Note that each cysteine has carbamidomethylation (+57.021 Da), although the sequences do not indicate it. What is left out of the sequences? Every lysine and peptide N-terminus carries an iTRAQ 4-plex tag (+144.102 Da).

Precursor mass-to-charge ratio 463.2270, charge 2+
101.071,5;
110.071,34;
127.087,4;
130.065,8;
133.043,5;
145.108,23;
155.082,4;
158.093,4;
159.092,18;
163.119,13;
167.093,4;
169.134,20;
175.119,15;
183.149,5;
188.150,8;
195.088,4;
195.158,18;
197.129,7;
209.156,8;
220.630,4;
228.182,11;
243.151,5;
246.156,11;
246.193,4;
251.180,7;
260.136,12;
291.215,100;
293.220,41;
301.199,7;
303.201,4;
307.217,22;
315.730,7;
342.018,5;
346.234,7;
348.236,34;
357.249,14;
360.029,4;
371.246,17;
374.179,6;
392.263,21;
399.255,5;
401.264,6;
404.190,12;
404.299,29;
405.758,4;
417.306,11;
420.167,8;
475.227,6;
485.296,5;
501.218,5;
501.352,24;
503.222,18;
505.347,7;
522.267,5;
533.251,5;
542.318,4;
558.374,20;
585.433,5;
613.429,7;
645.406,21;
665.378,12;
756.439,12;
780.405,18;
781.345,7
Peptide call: GSDFEAR (prob. 90%)
Mods: only the fixed ones
Calculated monoisotopic mass: 924.4423 Da
Mass error: -3.1 ppm
Share of listed intensity explained: 9%
Bonds covered: 3 of 6
Assignments: 145.108 cleaved tag; 158.093 y1-NH3; 175.119 y1; 246.156 y2; 404.190 b3; 522.267 y4; 533.251 b4-H2O

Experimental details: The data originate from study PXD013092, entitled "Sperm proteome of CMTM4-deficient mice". Sample species: Mus musculus. The sample: material: sperm; itraq mix: Cmtm4 knockout and wild type. Enzyme used for proteolysis: trypsin. Note that the instrument was Q Exactive.